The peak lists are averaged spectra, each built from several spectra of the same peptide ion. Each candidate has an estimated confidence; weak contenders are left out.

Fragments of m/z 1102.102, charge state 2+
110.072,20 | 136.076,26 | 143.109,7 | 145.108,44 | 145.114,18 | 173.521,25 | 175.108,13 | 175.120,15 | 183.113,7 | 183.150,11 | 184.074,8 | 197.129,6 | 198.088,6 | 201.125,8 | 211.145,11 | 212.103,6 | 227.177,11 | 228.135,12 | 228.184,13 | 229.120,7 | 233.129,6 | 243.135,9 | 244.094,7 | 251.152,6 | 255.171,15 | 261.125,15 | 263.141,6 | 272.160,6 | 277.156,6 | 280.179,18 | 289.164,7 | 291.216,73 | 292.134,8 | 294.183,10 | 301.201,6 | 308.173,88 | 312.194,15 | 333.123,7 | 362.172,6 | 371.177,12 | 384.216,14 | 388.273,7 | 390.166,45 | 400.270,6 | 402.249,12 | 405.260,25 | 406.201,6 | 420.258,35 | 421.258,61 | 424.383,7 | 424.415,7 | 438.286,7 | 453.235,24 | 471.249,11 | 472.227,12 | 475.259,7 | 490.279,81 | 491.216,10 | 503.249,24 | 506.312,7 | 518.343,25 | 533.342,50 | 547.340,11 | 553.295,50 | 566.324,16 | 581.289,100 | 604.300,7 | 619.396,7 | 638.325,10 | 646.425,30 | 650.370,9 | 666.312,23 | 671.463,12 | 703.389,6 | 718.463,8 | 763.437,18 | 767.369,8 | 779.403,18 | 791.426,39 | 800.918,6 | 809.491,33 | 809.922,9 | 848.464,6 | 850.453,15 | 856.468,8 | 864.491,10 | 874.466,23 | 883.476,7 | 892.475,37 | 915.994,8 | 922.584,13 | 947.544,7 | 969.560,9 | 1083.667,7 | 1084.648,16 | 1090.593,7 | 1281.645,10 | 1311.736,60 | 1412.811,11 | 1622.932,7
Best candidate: (itraq4)-YIC(cam)PLTPYEIYIIEK(itraq4)
Est. probability: 99%
Elemental formula: C100[13C]6H163N19[15N]2O27S
Monoisotopic mass: 2202.1890 Da
Share of listed intensity explained: 62%
Residues the ladder does not order: P7-E9
Assignments: b3 581.289, b1 308.173, y1 291.216, b2 421.258, y9 1311.736, y3 533.342, a3 553.295, PYE internal 390.166, cleaved tag 145.108, b5 791.426, b6 892.475, y2 420.258, y5 809.491, y4 646.425, Imm-Y 136.076, PYEI internal 503.249, b6-H2O 874.466, PYEIY internal 666.312, PYEIYI internal 779.403, a1 280.179, y11++ 763.437, PLT internal 312.194, PY internal 261.125, y6 922.584, C(cam)PLT internal 472.227, IC(cam)P internal 371.177, y2-H2O 402.249, PL internal 211.145, PL-CO internal 183.150, II internal 227.177, PLT-H2O internal 294.183, b9 1281.645, TPYE internal 491.216, a6 864.491, EI internal 243.135, LTPY internal 475.259, y12 1622.932, YEI internal 406.201, TPY internal 362.172, PY-CO internal 233.129, IY internal 277.156

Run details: Organism(s): Plasmodium falciparum. Fragmentation was carried out by HCD.